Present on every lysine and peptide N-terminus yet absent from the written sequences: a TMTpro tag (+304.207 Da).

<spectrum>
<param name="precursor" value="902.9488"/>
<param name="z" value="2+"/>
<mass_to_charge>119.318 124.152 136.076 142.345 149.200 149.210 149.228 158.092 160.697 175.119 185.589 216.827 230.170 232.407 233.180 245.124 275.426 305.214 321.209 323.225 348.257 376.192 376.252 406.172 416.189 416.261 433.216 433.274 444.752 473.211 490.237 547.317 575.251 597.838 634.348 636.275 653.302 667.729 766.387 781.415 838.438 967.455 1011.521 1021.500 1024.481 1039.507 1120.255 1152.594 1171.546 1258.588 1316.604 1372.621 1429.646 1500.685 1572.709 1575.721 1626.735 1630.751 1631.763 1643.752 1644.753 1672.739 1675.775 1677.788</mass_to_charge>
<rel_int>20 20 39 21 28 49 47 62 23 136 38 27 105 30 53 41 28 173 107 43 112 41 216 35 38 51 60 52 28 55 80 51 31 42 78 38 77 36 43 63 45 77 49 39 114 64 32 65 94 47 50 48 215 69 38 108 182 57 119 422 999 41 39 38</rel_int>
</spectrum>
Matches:
1. AGGGSFGGGSLYGGGGSR [almost certain, 99%]
PTMs: only the fixed ones | Precursor mass error: +0.3 ppm | Backbone bonds with an ion: 12 of 17 | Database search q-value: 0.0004 | From protein: Keratin, type I cytoskeletal 15 (Krt15, Q61414) | Protein positions: 24-41 | Neutral mass: 1803.883 Da
Fragment assignments: imm. Y (136.08), y1-17 (158.09), y1 (175.12), y2-17 (245.12), cleaved tag (305.21), a1 (348.26), y4 (376.19), b1 (376.25), y5-17 (416.19), y5 (433.22), b2 (433.27), y6-17 (473.21), y6 (490.24), b4 (547.32), b5 (634.35), y7-17 (636.28), y7 (653.30), y8 (766.39), b6 (781.42), b7 (838.44), y11 (967.46), a10 (1011.52), b10-18 (1021.50), y12 (1024.48), b10 (1039.51), b11 (1152.59), y13 (1171.55), y14 (1258.59), y16 (1372.62), y17 (1429.65)

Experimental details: Sample species: Mus musculus. Sample conditions: strain: C57BL/6J; genotype: wild type; mixed in run: ages 6, 15, 24 and 30 months. Proteins were cut into peptides with trypsin. Which instrument? Orbitrap Fusion Lumos.